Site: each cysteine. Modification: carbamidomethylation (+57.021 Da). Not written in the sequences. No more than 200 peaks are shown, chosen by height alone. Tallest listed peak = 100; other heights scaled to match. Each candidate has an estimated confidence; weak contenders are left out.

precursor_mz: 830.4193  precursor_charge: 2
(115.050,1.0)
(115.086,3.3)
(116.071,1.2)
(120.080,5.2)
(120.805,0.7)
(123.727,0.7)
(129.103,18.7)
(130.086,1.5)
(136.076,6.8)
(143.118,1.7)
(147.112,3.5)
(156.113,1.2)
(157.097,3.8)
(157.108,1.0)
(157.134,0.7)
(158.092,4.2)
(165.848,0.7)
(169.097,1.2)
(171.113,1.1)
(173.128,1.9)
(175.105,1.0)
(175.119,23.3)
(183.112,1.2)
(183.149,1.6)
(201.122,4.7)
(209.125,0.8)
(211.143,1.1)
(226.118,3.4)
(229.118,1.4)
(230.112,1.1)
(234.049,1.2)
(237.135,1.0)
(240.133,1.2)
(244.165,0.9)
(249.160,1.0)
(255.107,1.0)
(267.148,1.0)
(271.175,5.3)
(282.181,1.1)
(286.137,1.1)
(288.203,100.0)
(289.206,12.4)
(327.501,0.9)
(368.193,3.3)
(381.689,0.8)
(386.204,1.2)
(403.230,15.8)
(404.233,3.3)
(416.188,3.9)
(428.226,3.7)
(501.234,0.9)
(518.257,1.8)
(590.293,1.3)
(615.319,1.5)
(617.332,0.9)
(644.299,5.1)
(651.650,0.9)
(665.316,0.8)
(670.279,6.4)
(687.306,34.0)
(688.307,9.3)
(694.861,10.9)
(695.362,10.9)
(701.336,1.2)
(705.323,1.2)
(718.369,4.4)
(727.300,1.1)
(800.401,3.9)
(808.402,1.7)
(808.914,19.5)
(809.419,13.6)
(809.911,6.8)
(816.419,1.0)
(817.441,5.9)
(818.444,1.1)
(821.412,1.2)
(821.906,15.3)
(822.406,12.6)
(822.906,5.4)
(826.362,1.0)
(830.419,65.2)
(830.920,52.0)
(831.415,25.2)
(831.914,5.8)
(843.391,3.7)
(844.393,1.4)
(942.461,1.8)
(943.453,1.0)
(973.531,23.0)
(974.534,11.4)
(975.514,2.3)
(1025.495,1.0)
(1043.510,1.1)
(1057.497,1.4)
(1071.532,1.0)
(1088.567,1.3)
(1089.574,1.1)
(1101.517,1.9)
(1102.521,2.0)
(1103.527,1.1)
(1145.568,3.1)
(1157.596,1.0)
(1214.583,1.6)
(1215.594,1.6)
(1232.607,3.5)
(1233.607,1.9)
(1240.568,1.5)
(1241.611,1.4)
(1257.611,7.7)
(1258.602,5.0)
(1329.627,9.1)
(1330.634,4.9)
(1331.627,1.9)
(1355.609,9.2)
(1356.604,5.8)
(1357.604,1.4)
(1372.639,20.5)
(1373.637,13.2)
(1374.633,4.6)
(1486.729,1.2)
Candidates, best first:
- [Carbamyl]-LDRSGDGVVTVDDLR (0.99)
Mods: carbamylation on the N-terminus
Molecular formula: C67H114N22O27
Monoisotopic mass: 1658.8224 Da
Mass error: +1.0 ppm
Cleavages seen: 13 of 14
From protein: Calcyphosin (CAPS, Q13938)
Residues: 191-205
Observed mass: 1658.824 Da
Residues whose order the peaks leave open: G7-V8
Peaks accounted for: {"288.203": "y2", "830.419": "precursor++", "830.920": "precursor++ isotope", "687.306": "b6", "831.415": "precursor++ 2nd isotope", "175.119": "y1", "973.531": "y9", "1372.639": "b13", "129.103": "a1", "403.230": "y3", "821.906": "precursor-NH3++", "1373.637": "b13 isotope", "822.406": "precursor-NH3++ isotope", "289.206": "y2 isotope", "974.534": "y9 isotope", "694.861": "y13++", "695.362": "y13++ isotope", "688.307": "b6 isotope", "1355.609": "b13-NH3", "1257.611": "b12", "670.279": "b6-NH3", "817.441": "y7", "831.914": "precursor++ 3rd isotope", "1356.604": "b13-NH3 isotope", "822.906": "precursor-NH3++ 2nd isotope", "271.175": "y2-NH3", "201.122": "internal VT", "1374.633": "b13 2nd isotope", "718.369": "y6", "158.092": "y1-NH3", "416.188": "internal DRSG", "157.097": "b1", "843.391": "b8", "428.226": "b3", "1232.607": "y12", "404.233": "y3 isotope", "1145.568": "y11", "1233.607": "y12 isotope", "173.128": "internal VT-CO", "942.461": "b9", "518.257": "y4", "1215.594": "y12-NH3", "1240.568": "b12-NH3", "1357.604": "b13-NH3 2nd isotope", "229.118": "internal DL", "844.393": "b8 isotope", "1088.567": "y10", "183.112": "internal VT-H2O", "1486.729": "y14-NH3", "386.204": "y3-NH3", "821.412": "precursor-H2O++", "701.336": "y6-NH3", "727.300": "b7-NH3", "1043.510": "b10", "818.444": "y7 isotope", "1089.574": "y10 isotope", "826.362": "b8-NH3", "1025.495": "b10-H2O", "1071.532": "y10-NH3", "157.108": "y1-H2O", "617.332": "y5", "501.234": "y4-NH3"}

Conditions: The sample under study is from Homo sapiens. Sample details: material: lung tissue; clinical group: lung squamous cell carcinoma tumor; method: label-free LC-MS/MS, Q Exactive, basic reversed-phase fractionation; fraction: bRPLC fraction 06. The proteins had been digested by trypsin. Frag. method: HCD.